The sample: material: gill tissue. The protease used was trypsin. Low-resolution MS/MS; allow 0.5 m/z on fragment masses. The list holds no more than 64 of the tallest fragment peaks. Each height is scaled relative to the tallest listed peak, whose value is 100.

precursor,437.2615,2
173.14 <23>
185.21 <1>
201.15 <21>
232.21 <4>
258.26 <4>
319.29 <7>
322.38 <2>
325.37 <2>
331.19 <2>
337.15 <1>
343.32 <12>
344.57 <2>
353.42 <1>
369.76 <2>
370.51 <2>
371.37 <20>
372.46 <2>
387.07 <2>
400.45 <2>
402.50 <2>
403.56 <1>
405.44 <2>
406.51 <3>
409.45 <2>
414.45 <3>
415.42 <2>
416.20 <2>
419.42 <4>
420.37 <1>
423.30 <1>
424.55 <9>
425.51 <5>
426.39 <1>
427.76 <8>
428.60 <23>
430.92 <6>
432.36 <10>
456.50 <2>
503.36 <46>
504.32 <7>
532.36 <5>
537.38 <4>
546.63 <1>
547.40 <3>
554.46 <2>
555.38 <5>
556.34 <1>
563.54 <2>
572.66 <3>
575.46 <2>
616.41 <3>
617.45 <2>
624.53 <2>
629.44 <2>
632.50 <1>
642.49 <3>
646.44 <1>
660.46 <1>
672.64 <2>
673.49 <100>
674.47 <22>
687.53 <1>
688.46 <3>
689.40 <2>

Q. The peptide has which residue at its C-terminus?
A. Arginine (R).

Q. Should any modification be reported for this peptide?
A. No, nothing to report.

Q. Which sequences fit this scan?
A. TVGIALSGR (near certain, 99%)

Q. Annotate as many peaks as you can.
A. a(2) (173.14), b(2) (201.15), y(2) (232.21), b(3) (258.26), y(3) (319.29), a(4) (343.32), b(4) (371.37), b(4) 13C (372.46), prec-18^2 (428.60), y(4) (432.36), y(5) (503.36), y(5) 13C (504.32), b(6)-18 (537.38), b(6) (555.38), b(6) 13C (556.34), y(6) (616.41), b(7) (642.49), y(7) (673.49), y(7) 13C (674.47)